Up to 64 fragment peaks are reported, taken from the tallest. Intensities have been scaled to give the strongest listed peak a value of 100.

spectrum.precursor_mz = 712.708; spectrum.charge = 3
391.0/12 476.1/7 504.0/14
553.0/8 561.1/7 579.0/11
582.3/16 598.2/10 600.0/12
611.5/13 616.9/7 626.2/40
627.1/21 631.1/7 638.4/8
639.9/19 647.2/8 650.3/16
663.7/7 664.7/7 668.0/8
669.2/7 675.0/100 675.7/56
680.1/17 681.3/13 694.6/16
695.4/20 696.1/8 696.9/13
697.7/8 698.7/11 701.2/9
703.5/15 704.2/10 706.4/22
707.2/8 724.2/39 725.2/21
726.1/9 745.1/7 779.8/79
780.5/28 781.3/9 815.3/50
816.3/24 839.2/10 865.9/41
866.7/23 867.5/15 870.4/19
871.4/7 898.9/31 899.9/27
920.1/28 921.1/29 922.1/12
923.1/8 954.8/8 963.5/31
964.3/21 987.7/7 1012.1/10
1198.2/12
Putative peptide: LPEGPYSAASPVKDPQNLPR (confidence 0.99)
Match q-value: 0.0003 | Measured neutral mass: 2135.102 Da | Order not shown by the fragments: P5-S7, P11-K13, P15-R20
Ion assignments: 476.1 b5-H2O; 582.3 y10^2+; 626.2 y11^2+; 675.0 y19^3+; 696.9 y13^2+; 724.2 y6; 725.2 y6 iso1; 815.3 b8; 816.3 b8 iso1; 839.2 y7; 870.4 y16^2+; 898.9 y17^2+; 963.5 y18^2+; 1012.1 y19^2+

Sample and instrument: Proteolysis: trypsin. Ion dissociation was performed by CID. Fragments were measured at unit resolution, so match them within 0.5 m/z.